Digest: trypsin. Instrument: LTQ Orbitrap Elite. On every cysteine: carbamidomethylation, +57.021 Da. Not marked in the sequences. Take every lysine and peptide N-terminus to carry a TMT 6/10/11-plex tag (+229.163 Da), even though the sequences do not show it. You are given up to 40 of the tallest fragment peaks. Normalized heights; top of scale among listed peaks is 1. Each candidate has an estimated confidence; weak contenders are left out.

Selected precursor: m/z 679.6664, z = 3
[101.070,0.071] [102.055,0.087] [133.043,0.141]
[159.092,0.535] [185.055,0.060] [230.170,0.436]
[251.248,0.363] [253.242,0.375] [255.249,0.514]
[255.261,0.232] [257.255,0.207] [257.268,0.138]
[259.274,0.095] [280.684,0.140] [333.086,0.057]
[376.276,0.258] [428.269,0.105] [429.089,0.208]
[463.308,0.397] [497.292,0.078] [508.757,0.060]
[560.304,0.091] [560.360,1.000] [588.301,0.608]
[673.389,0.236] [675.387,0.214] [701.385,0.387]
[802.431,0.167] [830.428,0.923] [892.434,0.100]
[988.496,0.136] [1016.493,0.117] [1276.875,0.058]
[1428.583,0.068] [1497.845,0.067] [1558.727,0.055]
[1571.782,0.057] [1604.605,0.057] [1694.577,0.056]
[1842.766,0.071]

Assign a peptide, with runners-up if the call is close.
PTCIEWEGCDPSK - 99%

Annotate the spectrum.
560.360 is y3, 830.428 is b5, 588.301 is b3, 159.092 is W immonium, 230.170 is intact tag, 463.308 is y2, 701.385 is b4, 376.276 is y1, 673.389 is a4, 675.387 is y4, 802.431 is a5, 133.043 is C(cam) immonium, 280.684 is y3++, 428.269 is b2, 892.434 is y6, 560.304 is a3, 102.055 is E immonium, 333.086 is int(GCD)